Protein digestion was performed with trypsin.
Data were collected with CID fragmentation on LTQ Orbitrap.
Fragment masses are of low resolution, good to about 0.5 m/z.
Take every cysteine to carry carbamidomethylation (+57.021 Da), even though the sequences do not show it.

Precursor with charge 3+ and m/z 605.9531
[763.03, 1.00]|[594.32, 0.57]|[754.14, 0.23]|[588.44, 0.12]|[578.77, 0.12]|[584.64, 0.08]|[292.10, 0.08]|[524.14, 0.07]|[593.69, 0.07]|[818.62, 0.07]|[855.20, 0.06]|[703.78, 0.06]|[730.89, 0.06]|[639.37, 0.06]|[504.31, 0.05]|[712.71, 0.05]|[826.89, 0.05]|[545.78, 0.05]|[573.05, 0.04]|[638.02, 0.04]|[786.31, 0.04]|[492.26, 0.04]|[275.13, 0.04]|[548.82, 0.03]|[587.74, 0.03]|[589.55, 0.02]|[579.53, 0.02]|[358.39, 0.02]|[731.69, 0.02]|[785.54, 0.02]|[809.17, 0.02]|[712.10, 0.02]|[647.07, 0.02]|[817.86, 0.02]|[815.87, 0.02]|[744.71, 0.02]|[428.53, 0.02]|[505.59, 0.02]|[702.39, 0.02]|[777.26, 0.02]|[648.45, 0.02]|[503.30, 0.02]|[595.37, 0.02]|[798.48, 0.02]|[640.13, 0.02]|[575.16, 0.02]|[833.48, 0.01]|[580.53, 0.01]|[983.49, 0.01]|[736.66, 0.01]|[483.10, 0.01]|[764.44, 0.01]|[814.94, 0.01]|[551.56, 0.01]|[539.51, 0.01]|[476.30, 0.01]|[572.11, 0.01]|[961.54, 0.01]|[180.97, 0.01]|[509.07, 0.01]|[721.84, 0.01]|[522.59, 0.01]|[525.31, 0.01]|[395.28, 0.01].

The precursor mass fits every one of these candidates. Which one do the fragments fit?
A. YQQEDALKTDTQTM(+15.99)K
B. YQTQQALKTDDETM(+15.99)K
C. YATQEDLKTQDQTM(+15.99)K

The answer is B. Count of matched b and y ions: 7 for A, 19 for B and 7 for C.

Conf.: very strong
Interpreted peaks:
292.10	b2
492.26	y8^2+
524.14	y4
525.31	y4 iso1
548.82	y9^2+
584.64	y10^2+
754.14	y6
763.03	y13^2+
855.20	y7